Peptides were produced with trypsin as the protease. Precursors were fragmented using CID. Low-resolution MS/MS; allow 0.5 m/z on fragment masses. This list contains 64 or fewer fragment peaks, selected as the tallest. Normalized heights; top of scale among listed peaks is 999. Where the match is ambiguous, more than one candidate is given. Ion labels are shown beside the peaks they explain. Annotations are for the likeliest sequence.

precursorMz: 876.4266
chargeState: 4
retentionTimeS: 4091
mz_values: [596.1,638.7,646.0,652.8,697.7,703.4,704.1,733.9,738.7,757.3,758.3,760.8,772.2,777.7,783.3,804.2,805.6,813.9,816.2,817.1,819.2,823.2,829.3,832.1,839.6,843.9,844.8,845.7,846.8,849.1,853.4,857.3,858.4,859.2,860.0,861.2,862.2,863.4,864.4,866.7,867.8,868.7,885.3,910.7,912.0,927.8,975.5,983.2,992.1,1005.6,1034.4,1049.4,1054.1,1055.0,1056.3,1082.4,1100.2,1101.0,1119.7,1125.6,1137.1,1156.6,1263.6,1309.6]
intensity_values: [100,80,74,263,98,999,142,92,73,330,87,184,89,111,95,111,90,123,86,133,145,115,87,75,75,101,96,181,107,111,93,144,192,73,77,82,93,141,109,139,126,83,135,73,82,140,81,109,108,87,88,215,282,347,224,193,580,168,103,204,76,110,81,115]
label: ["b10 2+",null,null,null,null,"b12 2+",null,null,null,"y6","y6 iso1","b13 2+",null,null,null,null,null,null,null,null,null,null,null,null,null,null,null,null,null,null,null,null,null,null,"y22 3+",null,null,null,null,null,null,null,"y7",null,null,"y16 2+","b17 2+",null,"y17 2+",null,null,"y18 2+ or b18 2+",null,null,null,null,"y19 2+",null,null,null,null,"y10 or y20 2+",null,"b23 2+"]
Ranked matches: {"KEGSSHNWQHITDQIGMFCFTGLKPEQVER": "probable"}
Mods: none
Elemental formula: C153H232N44O47S2
Calculated monoisotopic mass: 3501.6558 Da
Matched intensity: 35%
Cleavages seen: 9 of 29
Observed mass: 3501.677 Da
Stretches of unproven order: K1-W8, Q9-H10, I15-M17, F18-L23, P25-R30